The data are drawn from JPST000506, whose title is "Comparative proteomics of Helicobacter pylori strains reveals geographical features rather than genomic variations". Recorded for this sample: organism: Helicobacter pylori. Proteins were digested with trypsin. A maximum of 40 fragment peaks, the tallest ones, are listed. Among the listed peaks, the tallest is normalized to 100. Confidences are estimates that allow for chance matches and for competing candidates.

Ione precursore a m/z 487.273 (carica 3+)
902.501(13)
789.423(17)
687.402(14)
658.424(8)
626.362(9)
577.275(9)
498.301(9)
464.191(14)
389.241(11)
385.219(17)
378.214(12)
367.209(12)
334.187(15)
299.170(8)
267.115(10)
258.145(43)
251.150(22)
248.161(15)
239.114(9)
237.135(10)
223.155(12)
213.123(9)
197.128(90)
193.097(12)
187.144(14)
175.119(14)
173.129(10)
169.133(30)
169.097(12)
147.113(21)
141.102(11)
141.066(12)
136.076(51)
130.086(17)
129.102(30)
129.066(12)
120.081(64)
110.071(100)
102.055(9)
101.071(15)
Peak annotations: 147.11 y1 +K, 248.16 y2 +T, 385.22 y3 +H, 498.30 y4 +I, 626.36 y5 +Q, 789.42 y6 +Y, 902.50 y7 +L, 129.10 y1-H2O, 130.09 y1-NH3, 367.21 y3-H2O, 197.13 a2, 223.16 int(HL-CO), 237.14 int(VH), 239.11 int(HT), 251.15 int(HL), 334.19 int(PVH), 101.07 immonium Q, 110.07 immonium H, 136.08 immonium Y
Sequence: [Gln->pyro-Glu]-QLPVHLYQIHTK (confidence 99%)
Theoretical neutral mass: 1458.7983 Da | Backbone bonds with an ion: 7 of 11 | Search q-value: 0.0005 | Source protein: Proline--tRNA ligase (proS, P56124) | Position in protein: 127-138 | Species: Helicobacter pylori